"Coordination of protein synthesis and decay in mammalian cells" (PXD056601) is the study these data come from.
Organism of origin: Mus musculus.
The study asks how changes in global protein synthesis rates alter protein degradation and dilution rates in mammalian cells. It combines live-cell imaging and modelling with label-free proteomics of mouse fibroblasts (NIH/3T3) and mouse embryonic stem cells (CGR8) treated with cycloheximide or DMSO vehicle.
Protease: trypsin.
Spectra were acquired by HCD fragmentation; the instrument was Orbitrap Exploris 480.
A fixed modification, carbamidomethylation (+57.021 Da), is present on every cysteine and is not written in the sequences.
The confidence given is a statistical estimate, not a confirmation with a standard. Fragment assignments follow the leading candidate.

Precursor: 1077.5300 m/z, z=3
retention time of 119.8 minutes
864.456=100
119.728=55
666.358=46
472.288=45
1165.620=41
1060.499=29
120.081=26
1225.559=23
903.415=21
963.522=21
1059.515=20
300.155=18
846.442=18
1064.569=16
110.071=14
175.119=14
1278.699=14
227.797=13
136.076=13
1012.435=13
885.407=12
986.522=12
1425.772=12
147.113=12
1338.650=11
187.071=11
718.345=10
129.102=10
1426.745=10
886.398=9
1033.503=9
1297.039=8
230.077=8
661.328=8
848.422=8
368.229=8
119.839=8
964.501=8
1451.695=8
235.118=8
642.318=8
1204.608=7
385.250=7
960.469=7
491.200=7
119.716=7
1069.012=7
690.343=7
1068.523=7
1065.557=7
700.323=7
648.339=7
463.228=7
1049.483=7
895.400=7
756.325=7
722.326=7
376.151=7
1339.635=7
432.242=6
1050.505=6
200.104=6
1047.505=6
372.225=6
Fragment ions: H immonium (110.071), F immonium (120.081), y1-18 (129.102), y1 (147.113), b2 (187.071), int(PH) (235.118), b3 (300.155), y4 (432.242), int(PHLD) (463.228), y6-18 (648.339), int(PTPHLD) (661.328), y6 (666.358), a7 (690.343), b7-18 (700.323), b7 (718.345), y8-18 (846.442), y8 (864.456), b9-18 (885.407), b9-17 (886.398), b9 (903.415), y9 (963.522), y10 (1064.569), y11 (1165.620), y12 (1278.699), y13 (1425.772)
Top candidate: EGLLSM[+15.9949]ANAGPNTNGSQFFITTVPTPHLDGK
Estimated probability: 0.90
Other candidates: none
Mods: oxidation on M6 | Monoisotopic mass: 3229.5714 Da | Precursor error: -1.0 ppm | Share of listed intensity explained: 50% | Backbone bonds with an ion: 13 of 30 | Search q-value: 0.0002 | Source protein: Peptidyl-prolyl cis-trans isomerase D (Ppid, Q9CR16) | Position in protein: 115-145 | Protein's organism: Mus musculus | Precursor neutral mass: 3229.568 Da | Residues the ladder does not order: E1-G2, L4-A7, N8-A9, G10-F18, P24-T25, P26-H27, L28-G30